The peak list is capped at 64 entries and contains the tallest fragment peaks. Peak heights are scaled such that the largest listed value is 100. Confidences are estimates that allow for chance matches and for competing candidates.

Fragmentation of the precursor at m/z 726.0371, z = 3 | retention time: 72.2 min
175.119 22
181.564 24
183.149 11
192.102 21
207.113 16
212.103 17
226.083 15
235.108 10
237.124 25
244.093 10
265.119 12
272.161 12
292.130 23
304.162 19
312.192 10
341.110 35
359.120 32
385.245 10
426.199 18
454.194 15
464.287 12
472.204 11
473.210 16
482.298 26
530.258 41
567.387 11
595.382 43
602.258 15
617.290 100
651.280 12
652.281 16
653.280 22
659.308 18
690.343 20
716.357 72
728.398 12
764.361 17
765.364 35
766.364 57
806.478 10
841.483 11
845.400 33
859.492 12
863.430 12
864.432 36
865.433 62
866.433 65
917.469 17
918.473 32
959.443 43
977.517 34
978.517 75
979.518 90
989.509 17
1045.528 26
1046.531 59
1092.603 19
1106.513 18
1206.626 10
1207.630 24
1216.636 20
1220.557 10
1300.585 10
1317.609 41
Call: YTPLTK[Acetyl]LPNFNEVSPEER (confident)
Mods: acetylation on K6
Source protein: Serine/threonine-protein phosphatase 2A 56 kDa regulatory subunit delta isoform (RTS1, P38903)
Organism: Saccharomyces cerevisiae
Observed mass: 2175.089 Da
Marked peaks: y(1) = 175.119; a(2) = 237.124; b(2) = 265.119; y(2) = 304.162; TPL internal = 312.192; LTK[Acetyl] internal = 385.245; PLTK[Acetyl] internal = 482.298; y(4) = 530.258; PLTK[Acetyl]L internal = 595.382; PNFNE internal = 602.258; y(5) = 617.290; y(11)^2+ = 659.308; y(6) = 716.357; b(6)-18 = 728.398; b(7)-18 = 841.483; y(7) = 845.400; b(7) = 859.492; y(8) = 959.443; y(9) = 1106.513; y(10) = 1220.557; y(11)-17 = 1300.585; y(11) = 1317.609

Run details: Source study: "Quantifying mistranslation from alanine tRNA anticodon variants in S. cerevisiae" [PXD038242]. In terms of species, the sample is from Saccharomyces cerevisiae. Sample conditions: material: cells; medium: medium lacking leucine and uracil. Cleavage enzyme: trypsin. The instrument in this experiment was Orbitrap Eclipse; ions were fragmented by HCD.